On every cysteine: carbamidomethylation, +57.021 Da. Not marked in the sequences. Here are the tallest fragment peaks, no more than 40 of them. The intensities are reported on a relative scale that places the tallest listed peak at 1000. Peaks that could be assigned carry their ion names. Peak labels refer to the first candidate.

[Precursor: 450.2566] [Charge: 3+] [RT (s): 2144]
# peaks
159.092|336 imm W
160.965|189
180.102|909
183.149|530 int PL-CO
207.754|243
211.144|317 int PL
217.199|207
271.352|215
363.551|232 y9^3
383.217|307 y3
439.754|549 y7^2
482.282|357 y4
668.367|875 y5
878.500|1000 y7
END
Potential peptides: {"LM[+15.9949]PLPIWVAHR": 0.85, "LMP[+15.9949]LPIWVAHR": 0.05}
Chemical formula: C64H101N17O13S | Taxon: Ferrimicrobium acidiphilum | Termini: one end was not made by the enzyme | Stretches of unproven order: L1-M2, P3-L4, P5-I6, A9-R11

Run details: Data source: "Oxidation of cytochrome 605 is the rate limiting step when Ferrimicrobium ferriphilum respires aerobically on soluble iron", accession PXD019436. Derived from Ferrimicrobium acidiphilum DSM 19497. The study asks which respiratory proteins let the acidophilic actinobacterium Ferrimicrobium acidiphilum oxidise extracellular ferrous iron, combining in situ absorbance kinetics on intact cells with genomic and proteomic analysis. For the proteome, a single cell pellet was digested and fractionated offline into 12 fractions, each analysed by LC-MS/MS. The protein sample was treated with trypsin for digestion. Mass spectrometer Orbitrap Fusion, fragmentation HCD.